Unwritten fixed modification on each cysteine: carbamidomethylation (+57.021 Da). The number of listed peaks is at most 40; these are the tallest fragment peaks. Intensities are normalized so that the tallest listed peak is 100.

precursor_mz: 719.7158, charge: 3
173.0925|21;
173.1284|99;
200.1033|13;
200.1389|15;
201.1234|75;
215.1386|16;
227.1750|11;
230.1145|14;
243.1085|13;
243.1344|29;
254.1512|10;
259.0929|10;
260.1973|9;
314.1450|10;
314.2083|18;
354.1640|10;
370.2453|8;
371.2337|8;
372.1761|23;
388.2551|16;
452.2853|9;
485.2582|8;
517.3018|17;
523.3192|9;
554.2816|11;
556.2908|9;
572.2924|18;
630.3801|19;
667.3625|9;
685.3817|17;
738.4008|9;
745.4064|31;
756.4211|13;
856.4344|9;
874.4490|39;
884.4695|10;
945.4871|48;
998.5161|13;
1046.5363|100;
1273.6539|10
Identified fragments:
* 173.09 = int TA
* 173.13 = a2
* 200.10 = int AQ
* 201.12 = b2
* 215.14 = int IT
* 227.18 = int LL
* 243.11 = int QN
* 243.13 = int LE
* 259.09 = int EE
* 260.20 = y2
* 314.15 = int AQN
* 314.21 = b3
* 354.16 = int LEE-H2O
* 370.25 = y3-H2O
* 371.23 = y3-NH3
* 372.18 = int LEE
* 388.26 = y3
* 485.26 = int LLEE
* 517.30 = y4
* 554.28 = b5-H2O
* 572.29 = b5
* 630.38 = y5
* 667.36 = b6-H2O
* 685.38 = b6
* 738.40 = b7-H2O
* 745.41 = y6
* 756.42 = b7
* 856.43 = y7-H2O
* 874.45 = y7
* 884.47 = b8
* 945.49 = y8
* 998.52 = b9
* 1046.54 = y9
* 1273.65 = y11
Candidate: SLLEELAQNITAEDLEQLK
Confidence: almost certain, 99%
Modified residues: none | Chemical formula: C93H157N23O35 | Protein match: Astrocytic phosphoprotein PEA-15 (PEA15, A0A674GTI4) | Residues whose order the peaks leave open: S1-L2, L18-K19

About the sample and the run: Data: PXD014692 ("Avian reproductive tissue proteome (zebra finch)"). The material is from Taeniopygia guttata. Conditions of this sample: run type: fraction series; extract: RIPA buffer protein extract, SDS-PAGE in-gel tryptic digest. Cleavage enzyme: trypsin. Which instrument and fragmentation? Q Exactive and HCD.